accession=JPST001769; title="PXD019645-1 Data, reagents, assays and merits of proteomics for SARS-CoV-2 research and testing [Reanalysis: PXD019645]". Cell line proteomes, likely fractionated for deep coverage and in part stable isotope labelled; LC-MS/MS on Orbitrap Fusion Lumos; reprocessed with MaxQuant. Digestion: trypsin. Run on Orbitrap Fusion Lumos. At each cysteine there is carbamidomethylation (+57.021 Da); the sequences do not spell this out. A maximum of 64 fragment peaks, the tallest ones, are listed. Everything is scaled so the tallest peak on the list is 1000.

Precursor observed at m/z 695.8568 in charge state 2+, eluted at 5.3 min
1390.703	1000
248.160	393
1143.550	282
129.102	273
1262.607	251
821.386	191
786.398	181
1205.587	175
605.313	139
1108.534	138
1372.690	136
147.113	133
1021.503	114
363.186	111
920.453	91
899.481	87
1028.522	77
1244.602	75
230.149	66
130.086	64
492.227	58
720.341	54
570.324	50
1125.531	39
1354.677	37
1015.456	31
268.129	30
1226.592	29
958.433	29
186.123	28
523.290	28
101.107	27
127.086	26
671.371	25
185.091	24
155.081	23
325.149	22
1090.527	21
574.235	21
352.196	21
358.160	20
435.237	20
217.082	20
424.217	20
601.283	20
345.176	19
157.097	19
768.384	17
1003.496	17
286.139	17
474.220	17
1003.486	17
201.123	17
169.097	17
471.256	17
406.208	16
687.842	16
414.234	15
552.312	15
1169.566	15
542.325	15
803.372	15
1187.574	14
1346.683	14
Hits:
1) KGPSTVTDLEDTK: very strong, 99%
Mods: none
Molecular formula: C58H99N15O24
Theoretical neutral mass: 1389.6987 Da
Precursor error: +0.2 ppm
Bonds covered: 12 of 12
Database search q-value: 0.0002
Observed mass: 1389.699 Da
Ions assigned:
1390.703: prec
248.160: y2
1143.550: b11
129.102: y1-18
1262.607: y12
821.386: y7
786.398: b8
1205.587: y11
605.313: y5
1108.534: y10
147.113: y1
1021.503: y9
363.186: y3
920.453: y8
899.481: b9
1028.522: b10
1244.602: b12
230.149: y2-18
130.086: y1-17
492.227: y4
720.341: y6
570.324: b6
1125.531: b11-18
268.129: internal PST-18
1226.592: b12-18
186.123: b2
101.107: a1
127.086: internal GP-28
671.371: b7
185.091: internal PS
155.081: internal GP
1090.527: y10-18
352.196: b4-18
358.160: internal DLE
217.082: internal TD
601.283: internal PSTVTD
345.176: y3-18
157.097: internal PS-28
768.384: b8-18
1003.496: y9-18
286.139: internal PST
474.220: y4-18
201.123: internal TV
169.097: b2-17
471.256: b5
552.312: b6-18
542.325: a6
803.372: y7-18
1187.574: y11-18